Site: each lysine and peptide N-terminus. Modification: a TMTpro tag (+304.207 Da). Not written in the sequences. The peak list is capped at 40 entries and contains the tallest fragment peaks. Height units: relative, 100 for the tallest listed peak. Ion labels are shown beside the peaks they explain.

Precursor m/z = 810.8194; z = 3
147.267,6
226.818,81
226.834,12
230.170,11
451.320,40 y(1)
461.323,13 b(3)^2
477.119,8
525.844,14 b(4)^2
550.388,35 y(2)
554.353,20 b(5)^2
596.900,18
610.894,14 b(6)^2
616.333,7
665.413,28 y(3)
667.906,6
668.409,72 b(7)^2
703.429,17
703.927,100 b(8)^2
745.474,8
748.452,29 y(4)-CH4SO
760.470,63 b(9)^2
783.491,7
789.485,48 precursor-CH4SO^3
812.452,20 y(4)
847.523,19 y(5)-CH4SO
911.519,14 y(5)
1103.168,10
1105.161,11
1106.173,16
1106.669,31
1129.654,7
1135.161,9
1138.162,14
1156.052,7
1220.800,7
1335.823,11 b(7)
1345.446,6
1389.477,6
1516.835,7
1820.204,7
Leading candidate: KLAEGLDALVM[Oxidation]DVK 0.99
Modified residues: oxidation on M11 | Elemental formula: C90[13C]21H191N19[15N]6O31S | Monoisotopic mass: 2429.4385 Da | Precursor mass error: -0.9 ppm | Share of listed intensity explained: 63% | Measured neutral mass: 2429.436 Da | Order taken from the database: K1-A3

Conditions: Peptides were produced with trypsin as the protease. For these measurements the instrument was Orbitrap Fusion Lumos.